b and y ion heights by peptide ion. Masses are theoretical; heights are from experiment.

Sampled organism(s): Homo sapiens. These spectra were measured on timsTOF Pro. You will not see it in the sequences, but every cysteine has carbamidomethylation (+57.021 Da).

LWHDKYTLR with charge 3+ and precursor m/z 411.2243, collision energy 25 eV
389.2507	35	y3
437.2296	62	b3
466.7511	67	y7²⁺
529.2769	52	b8²⁺
552.3140	42	y4
559.7907	57	y8²⁺
680.4090	100	y5
795.4359	54	y6
932.4948	8	y7

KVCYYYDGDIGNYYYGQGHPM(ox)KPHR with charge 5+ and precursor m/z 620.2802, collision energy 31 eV
388.2013	70	b3
551.2646	27	b4
552.2800	57	y9²⁺
580.7907	73	y10²⁺
662.3224	62	y11²⁺
714.3279	51	b5
743.8541	100	y12²⁺
781.4138	35	y6
877.3913	28	b6
975.4941	22	y8
1160.5742	35	y10

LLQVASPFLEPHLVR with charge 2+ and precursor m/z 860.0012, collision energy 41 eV
227.1754	28	b2
274.1874	17	y2
355.2340	100	b3
387.2714	62	y3
454.3024	54	b4
524.3303	45	y4
525.3395	37	b5
612.3715	23	b6
621.3831	64	y5
709.4243	15	b7
750.4257	36	y6
856.4927	39	b8
863.5098	47	y7
969.5768	17	b9
1010.5782	11	y8
1107.6310	94	y9
1194.6630	27	y10
1195.6721	11	b11
1265.7001	46	y11
1364.7686	28	y12

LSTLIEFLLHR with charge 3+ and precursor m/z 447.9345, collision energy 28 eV
312.1779	34	y2
415.2551	41	b4
425.2619	30	y3
464.2742	35	y7²⁺
528.3392	30	b5
538.3460	57	y4
685.4144	100	y5
814.4570	50	y6
927.5411	76	y7
1040.6251	7	y8

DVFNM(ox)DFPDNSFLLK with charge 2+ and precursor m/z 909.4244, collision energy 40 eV
260.1969	43	y2
362.1711	51	b3
373.2809	61	y3
476.2140	73	b4
520.3494	37	y4
607.3813	14	y5
623.2494	86	b5
721.4243	12	y6
738.2763	22	b6
836.4512	13	y7
885.3447	26	b7
933.5040	100	y8
1080.5724	28	y9
1195.5994	15	y10
1211.4674	14	b10
1298.4994	5	b11
1342.6348	24	y11